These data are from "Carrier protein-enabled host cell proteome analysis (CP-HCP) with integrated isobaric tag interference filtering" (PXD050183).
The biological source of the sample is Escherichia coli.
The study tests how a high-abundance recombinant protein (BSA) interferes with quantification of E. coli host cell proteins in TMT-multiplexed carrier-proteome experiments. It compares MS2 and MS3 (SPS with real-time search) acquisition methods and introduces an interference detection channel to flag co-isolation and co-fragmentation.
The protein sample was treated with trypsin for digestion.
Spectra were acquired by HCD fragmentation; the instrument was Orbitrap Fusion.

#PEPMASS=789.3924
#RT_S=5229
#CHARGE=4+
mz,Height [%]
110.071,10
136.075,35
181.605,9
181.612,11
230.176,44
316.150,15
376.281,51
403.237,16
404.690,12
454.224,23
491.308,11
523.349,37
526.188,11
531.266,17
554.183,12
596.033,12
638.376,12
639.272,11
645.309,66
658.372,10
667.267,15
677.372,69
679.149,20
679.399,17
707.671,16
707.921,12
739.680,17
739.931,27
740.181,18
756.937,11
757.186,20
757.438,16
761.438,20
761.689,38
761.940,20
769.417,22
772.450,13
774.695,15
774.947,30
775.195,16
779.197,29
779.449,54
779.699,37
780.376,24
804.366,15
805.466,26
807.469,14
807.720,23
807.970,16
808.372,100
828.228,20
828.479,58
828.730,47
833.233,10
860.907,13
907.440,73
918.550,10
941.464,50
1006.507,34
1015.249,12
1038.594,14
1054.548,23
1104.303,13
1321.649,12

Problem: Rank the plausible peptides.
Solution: (tmt)-EGDNYVVLSDILGDEDHLGDMDFK(tmt) [0.99]

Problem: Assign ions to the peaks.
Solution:
376.281: y1
523.349: y2
638.376: y3
769.417: y4
941.464: y6
1054.548: y7
804.366: y12^2
860.907: y13^2
531.266: b3
645.309: b4
808.372: b5
907.440: b6
1006.507: b7
1321.649: b10
780.376: a5
316.150: int LSD
110.071: imm. H
136.075: imm. Y

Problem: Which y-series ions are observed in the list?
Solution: y1, y2, y3, y4, y6, y7, y12 and y13.

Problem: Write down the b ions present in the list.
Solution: b3, b4, b5, b6, b7 and b10.